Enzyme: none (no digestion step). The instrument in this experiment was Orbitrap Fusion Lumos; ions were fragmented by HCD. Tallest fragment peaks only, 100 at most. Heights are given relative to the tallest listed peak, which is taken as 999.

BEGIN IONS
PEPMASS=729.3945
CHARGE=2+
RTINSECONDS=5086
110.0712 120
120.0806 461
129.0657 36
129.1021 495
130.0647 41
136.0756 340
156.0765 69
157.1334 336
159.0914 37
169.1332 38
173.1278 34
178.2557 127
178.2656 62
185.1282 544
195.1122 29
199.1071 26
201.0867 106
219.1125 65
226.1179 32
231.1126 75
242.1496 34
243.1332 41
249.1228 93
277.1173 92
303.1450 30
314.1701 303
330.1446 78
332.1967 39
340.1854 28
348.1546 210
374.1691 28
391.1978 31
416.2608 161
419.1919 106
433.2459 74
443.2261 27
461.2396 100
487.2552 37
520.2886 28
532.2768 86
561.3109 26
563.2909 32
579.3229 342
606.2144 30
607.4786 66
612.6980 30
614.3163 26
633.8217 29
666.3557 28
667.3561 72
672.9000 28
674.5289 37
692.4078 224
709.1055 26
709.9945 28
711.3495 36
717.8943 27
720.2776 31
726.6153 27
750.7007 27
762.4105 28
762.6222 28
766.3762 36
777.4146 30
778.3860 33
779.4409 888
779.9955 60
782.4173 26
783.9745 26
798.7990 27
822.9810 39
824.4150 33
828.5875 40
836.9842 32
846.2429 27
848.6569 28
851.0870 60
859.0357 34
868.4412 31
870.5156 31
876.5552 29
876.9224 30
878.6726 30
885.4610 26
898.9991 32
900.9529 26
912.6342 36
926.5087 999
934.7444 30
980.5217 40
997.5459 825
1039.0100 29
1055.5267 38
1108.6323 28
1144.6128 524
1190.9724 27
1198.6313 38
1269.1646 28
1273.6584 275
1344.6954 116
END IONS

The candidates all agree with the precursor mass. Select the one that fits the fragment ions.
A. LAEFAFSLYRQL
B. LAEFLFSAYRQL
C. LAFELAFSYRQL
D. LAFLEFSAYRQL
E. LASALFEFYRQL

Choice A, LAEFAFSLYRQL.

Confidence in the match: confident
Explained peaks: immonium F (120.0806), immonium Y (136.0756), a2 (157.1334), b2 (185.1282), int(AE) (201.0867), int(FA) (219.1125), y2-H2O (242.1496), y2-NH3 (243.1332), int(EF-CO) (249.1228), int(EF) (277.1173), b3 (314.1701), int(AEF-H2O) (330.1446), int(AEF) (348.1546), y3 (416.2608), int(AEFA) (419.1919), a4 (433.2459), b4-H2O (443.2261), b4 (461.2396), int(SLYR) (520.2886), b5 (532.2768), y4-H2O (561.3109), y4 (579.3229), y5 (692.4078), y6-NH3 (762.4105), b7 (766.3762), y6 (779.4409), y7 (926.5087), y8-NH3 (980.5217), y8 (997.5459), y9 (1144.6128), b10 (1198.6313), y10 (1273.6584), y11 (1344.6954)